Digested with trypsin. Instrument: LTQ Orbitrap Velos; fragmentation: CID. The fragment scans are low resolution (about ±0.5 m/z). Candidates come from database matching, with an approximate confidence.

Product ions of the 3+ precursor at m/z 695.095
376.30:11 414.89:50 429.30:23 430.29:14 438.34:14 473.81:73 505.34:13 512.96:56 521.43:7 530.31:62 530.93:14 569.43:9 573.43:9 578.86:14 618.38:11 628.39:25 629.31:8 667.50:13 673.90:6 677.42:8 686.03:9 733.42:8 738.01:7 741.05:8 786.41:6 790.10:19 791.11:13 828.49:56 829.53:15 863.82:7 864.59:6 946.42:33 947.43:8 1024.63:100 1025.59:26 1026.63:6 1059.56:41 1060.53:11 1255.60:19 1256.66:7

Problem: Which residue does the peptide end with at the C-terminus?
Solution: Residue: lysine (K).

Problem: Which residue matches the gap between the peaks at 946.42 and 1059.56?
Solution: They sit 113.14 apart, and that matches leucine or isoleucine (L/I) (residue mass 113.08).

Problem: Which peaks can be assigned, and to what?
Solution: 376.30 = y1 +K[TMT6plex], 505.34 = y2 +E, 618.38 = y3 +L, 828.49 = y5 +PL, 414.89 = y5++, 1024.63 = y7 +PV, 512.96 = y7++, 569.43 = y8++ +L, 573.43 = b3 +[TMT6plex]-LMV, 438.34 = b7++, 946.42 = b8 +A, 473.81 = b8++, 1059.56 = b9 +L, 530.31 = b9++, 578.86 = b10++ +P, 1255.60 = b11 +V, 628.39 = b11++, 733.42 = b13++ +PL, 790.10 = b14++ +L, 786.41 = b6-H2O, 521.43 = b9-H2O++, 829.53 = y5 M+1, 947.43 = b8 M+1, 1025.59 = y7 M+1, 1060.53 = b9 M+1, 1256.66 = b11 M+1

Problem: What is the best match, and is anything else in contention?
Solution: [TMT6plex]-LMVSGSAALPVPLLEK[TMT6plex] (confident, 99%)

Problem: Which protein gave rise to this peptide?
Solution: Malonate--CoA ligase ACSF3, mitochondrial (Acsf3, Q3URE1), residues 327 to 342.

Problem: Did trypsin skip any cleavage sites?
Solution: Missed sites: 0.